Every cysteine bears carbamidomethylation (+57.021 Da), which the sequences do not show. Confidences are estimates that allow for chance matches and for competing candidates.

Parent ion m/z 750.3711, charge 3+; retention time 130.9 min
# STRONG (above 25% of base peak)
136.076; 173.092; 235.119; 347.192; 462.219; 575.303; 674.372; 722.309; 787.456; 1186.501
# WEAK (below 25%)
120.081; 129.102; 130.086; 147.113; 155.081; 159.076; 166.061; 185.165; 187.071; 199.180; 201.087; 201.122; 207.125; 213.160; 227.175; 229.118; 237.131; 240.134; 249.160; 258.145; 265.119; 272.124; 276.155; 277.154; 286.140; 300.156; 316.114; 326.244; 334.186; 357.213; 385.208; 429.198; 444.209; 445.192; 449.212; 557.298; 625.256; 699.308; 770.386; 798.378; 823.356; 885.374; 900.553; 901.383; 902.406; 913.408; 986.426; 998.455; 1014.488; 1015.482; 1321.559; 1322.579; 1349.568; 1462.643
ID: AEYTPHVDTGDYIIVLN(deam)AEK
Certainty: almost certain, 99%
PTMs: deamidation on N17; Chemical formula: C101H153N23O35; Mass error: +0.7 ppm; Cleavages seen: 13 of 19; From protein: Large ribosomal subunit protein uL13 (rplM, B4EXL9); Location: 42-61; Species: Proteus mirabilis; Observed mass: 2248.091 Da
Assignments: [(129.102, "y1-H2O"), (130.086, "y1-NH3"), (136.076, "immonium Y"), (147.113, "y1"), (159.076, "int TG"), (173.092, "a2"), (185.165, "int IV-CO"), (187.071, "int N(deam)A"), (199.180, "int II-CO"), (201.087, "b2"), (201.122, "int LN(deam)-CO"), (207.125, "int PH-CO"), (213.160, "int IV"), (227.175, "int II"), (229.118, "int LN(deam)"), (235.119, "int PH"), (249.160, "int YI-CO"), (258.145, "y2-H2O"), (265.119, "int YT"), (276.155, "y2"), (277.154, "int YI"), (300.156, "int LN(deam)A"), (316.114, "int N(deam)AE"), (326.244, "int IIV"), (334.186, "int PHV"), (347.192, "y3"), (429.198, "int LN(deam)AE"), (444.209, "y4-H2O"), (445.192, "y4-NH3"), (449.212, "int PHVD"), (462.219, "y4"), (557.298, "y5-H2O"), (575.303, "y5"), (674.372, "y6"), (699.308, "b6"), (770.386, "a7"), (787.456, "y7"), (798.378, "b7"), (913.408, "b8"), (1186.501, "b11"), (1349.568, "b12"), (1462.643, "b13")]

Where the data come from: Organisms in this study: Candida albicans and Proteus mirabilis HI4320. Sample conditions: strain: HI4320; medium: KBM cell culture medium; treatment: none (unconditioned medium); time: 5 h. Proteolysis was carried out with trypsin. Instrument = Q Exactive HF.